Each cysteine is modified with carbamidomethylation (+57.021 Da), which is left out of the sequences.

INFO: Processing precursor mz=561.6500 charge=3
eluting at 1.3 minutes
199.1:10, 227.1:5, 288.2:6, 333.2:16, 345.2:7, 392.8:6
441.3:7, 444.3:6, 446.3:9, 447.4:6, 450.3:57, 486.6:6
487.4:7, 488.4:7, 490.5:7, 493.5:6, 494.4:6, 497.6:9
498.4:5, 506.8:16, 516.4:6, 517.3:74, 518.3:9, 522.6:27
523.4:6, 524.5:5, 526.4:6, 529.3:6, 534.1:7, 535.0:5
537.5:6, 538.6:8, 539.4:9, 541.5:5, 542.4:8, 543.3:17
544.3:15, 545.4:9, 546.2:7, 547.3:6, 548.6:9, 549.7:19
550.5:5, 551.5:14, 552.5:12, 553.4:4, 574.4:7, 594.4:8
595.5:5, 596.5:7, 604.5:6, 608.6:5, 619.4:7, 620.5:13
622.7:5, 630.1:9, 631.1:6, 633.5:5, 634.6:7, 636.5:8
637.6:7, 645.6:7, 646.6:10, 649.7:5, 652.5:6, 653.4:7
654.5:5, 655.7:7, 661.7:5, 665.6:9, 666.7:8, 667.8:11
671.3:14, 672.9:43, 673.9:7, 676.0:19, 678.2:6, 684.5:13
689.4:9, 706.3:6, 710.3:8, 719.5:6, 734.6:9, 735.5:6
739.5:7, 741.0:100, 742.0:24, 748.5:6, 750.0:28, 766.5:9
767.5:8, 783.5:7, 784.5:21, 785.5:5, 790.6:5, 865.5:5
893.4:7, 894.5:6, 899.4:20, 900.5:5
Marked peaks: 333.2 y3 +SAR, 446.3 y4 +L, 574.4 y5 +Q, 689.4 y6 +D, 899.4 y8 +PL, 450.3 y8^2, 506.8 y9^2 +I, 620.5 y11^2 +LN, 750.0 y14^2 +STA, 444.3 b5, 671.3 b7 +LN, 784.5 b8 +I, 676.0 b13^2, 741.0 y14-18^2, 900.5 y8 M+1
Peptide matches:
- ALSTALNIPLDQLSAR (99%)
Modified residues: none
Precursor mass error: -4.8 ppm
Bond coverage: 8 of 15

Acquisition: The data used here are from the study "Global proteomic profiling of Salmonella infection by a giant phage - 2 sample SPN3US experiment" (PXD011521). Digestion enzyme: trypsin. Spectrometer: LTQ Orbitrap Velos. The fragment scans are low resolution (about ±0.5 m/z).